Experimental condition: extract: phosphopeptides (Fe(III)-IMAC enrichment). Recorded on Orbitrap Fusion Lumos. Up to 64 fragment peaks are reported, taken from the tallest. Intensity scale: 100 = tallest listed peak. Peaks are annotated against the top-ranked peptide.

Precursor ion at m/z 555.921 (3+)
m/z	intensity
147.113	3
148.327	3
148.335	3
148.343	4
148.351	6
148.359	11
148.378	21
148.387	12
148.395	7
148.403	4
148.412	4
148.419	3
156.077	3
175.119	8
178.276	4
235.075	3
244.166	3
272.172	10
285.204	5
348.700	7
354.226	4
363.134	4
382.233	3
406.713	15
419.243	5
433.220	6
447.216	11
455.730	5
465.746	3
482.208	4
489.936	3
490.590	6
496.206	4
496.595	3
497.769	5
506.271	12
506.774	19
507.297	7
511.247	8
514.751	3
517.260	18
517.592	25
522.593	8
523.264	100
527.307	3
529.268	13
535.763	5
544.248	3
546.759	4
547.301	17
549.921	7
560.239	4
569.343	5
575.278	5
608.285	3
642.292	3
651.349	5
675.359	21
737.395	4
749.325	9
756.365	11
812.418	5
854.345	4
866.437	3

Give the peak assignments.
175.119 [y1]; 272.172 [y2]; 419.243 [y3]; 547.301 [y4]; 675.359 [y5]; 812.418 [y6]; 406.713 [y6++]; 514.751 [y8++]; 285.204 [b2]; 854.345 [b7]; 496.206 [b8++]; 560.239 [b9++]; 642.292 [y11-H3PO4++]; 354.226 [b3-H3PO4]; 756.365 [b7-H3PO4]; 447.216 [b8-H3PO4++]; 511.247 [b9-H3PO4++]; 575.278 [b10-H3PO4++]; 523.264 [p-H3PO4+++]; 549.921 [p-H2O+++]; 482.208 [int(TDHQ)]

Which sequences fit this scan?
RKS[Phospho]GETDHQQFPR
Probability: 95%
Could also be: none in contention

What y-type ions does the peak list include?
y1, y2, y3, y4, y5, y6 and y8.

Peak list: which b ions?
b2, b7, b8 and b9.